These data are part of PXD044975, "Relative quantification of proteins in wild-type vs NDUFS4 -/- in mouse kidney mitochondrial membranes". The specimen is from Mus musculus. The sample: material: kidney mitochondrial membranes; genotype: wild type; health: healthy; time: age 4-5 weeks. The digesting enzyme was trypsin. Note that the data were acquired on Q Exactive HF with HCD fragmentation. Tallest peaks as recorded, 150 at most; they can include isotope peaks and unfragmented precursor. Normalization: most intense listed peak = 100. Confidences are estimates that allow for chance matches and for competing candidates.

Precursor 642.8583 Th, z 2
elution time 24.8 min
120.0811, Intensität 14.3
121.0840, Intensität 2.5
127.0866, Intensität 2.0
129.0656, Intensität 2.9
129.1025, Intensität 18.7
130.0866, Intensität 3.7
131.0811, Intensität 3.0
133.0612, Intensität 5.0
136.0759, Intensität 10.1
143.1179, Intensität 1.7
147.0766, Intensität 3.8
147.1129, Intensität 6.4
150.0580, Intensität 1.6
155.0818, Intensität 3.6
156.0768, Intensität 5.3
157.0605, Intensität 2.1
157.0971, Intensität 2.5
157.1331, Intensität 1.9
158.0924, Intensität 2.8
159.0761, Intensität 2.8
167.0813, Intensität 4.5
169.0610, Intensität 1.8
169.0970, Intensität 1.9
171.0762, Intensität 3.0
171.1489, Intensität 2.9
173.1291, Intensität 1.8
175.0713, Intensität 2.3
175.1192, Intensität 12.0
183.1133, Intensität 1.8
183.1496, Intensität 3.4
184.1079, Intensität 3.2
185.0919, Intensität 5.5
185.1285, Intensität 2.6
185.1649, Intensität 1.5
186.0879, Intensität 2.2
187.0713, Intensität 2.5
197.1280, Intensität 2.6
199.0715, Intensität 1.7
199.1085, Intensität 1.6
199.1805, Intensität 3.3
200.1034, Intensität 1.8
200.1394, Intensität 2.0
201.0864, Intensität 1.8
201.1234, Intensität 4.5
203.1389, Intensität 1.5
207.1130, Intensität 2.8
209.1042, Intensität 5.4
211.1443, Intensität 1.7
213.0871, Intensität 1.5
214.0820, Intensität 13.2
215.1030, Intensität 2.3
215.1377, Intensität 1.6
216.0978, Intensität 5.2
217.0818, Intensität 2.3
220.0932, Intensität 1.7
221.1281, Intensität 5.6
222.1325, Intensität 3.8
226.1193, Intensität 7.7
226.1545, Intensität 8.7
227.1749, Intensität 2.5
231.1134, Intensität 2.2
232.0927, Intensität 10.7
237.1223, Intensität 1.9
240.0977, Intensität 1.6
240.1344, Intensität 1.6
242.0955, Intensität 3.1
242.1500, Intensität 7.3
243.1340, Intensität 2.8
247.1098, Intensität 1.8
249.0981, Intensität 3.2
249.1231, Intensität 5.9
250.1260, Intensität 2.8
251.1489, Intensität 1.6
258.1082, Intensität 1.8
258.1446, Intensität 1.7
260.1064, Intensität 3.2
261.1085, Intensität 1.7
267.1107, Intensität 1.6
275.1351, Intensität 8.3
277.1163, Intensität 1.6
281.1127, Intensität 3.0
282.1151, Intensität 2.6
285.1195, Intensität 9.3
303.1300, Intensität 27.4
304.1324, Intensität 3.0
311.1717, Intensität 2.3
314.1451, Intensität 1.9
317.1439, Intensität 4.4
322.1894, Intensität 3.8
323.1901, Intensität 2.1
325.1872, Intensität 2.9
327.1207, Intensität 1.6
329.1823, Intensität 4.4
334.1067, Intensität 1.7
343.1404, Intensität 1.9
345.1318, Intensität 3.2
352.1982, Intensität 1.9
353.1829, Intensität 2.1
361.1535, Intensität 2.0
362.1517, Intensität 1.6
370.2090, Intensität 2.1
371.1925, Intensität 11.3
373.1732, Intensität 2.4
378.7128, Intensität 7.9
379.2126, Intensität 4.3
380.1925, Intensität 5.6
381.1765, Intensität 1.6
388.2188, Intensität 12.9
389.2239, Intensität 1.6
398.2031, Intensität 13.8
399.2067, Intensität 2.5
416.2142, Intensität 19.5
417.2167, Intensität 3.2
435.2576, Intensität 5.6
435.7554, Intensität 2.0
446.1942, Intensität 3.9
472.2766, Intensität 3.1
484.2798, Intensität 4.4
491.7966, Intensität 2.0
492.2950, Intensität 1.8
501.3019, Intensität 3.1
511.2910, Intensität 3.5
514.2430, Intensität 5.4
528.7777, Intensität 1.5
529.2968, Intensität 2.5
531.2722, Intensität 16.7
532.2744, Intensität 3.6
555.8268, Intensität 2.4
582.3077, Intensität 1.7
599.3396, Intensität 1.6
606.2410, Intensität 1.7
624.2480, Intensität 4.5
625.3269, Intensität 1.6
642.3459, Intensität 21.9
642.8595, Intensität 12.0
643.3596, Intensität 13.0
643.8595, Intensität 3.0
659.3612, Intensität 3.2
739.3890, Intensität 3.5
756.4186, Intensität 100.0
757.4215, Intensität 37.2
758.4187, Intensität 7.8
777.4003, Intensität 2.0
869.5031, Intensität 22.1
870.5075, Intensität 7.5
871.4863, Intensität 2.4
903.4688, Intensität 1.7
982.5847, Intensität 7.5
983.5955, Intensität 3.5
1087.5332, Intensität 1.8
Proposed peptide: SSGALLPKPQMR (0.99)
Modified residues: none | Elemental formula: C55H97N17O16S | Share of listed intensity explained: 61% | Cleavages seen: 9 of 11 | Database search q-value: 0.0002 | Organism: Mus musculus | Observed mass: 1283.702 Da | Residues the ladder does not order: P9-M11
Fragment matches:
* 129.0656 = int GA
* 147.0766 = a2
* 157.0605 = b2-H2O
* 157.1331 = int AL-CO
* 158.0924 = y1-NH3
* 175.0713 = b2
* 175.1192 = y1
* 183.1496 = int LP-CO
* 185.1285 = int AL
* 199.1805 = int LL-CO
* 211.1443 = int LP
* 214.0820 = b3-H2O
* 216.0978 = int SGA
* 226.1193 = int PQ
* 226.1545 = int PK
* 227.1749 = int LL
* 232.0927 = b3
* 242.1500 = int GAL
* 260.1064 = int QM
* 275.1351 = a4
* 285.1195 = b4-H2O
* 303.1300 = b4
* 304.1324 = b4 isotope
* 329.1823 = int SGAL
* 378.7128 = y6^2+
* 379.2126 = y6^2+ isotope
* 388.2188 = a5
* 389.2239 = a5 isotope
* 398.2031 = b5-H2O
* 399.2067 = b5-H2O isotope
* 416.2142 = b5
* 417.2167 = b5 isotope
* 435.2576 = y7^2+
* 435.7554 = y7^2+ isotope
* 491.7966 = y8^2+
* 492.2950 = y8^2+ isotope
* 501.3019 = a6
* 511.2910 = b6-H2O
* 514.2430 = y4-NH3
* 529.2968 = b6
* 531.2722 = y4
* 532.2744 = y4 isotope
* 555.8268 = y10^2+
* 582.3077 = int PKPQM
* 599.3396 = y11^2+
* 642.8595 = p^2+
* 643.3596 = p^2+ isotope
* 643.8595 = p^2+ 2nd isotope
* 659.3612 = y5
* 739.3890 = y6-NH3
* 756.4186 = y6
* 757.4215 = y6 isotope
* 758.4187 = y6 2nd isotope
* 869.5031 = y7
* 870.5075 = y7 isotope
* 982.5847 = y8
* 983.5955 = y8 isotope